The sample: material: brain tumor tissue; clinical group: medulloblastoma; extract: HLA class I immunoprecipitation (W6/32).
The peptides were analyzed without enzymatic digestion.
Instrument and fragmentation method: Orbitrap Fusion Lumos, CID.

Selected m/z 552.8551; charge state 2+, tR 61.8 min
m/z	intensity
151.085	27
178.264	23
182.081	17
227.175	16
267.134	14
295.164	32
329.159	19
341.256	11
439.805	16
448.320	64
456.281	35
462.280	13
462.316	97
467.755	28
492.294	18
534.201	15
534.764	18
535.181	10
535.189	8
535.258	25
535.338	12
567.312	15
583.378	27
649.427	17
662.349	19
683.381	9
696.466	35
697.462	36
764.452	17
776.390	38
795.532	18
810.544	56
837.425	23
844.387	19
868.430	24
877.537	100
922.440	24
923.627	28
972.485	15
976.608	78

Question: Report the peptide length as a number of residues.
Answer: It contains 9 residues.

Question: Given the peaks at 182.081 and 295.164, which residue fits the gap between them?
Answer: The match is leucine or isoleucine (L/I): gap 113.083, residue mass 113.084.

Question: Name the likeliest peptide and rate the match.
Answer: KVLDKLLLY
Conf.: confident

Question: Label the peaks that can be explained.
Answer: 877.537 y7, 462.316 b8^2, 976.608 y8, 810.544 b7, 697.462 b6, 456.281 b4, 295.164 y2, 923.627 b8, 182.081 y1, 764.452 y6, 649.427 y5, 227.175 int(LL), 341.256 b3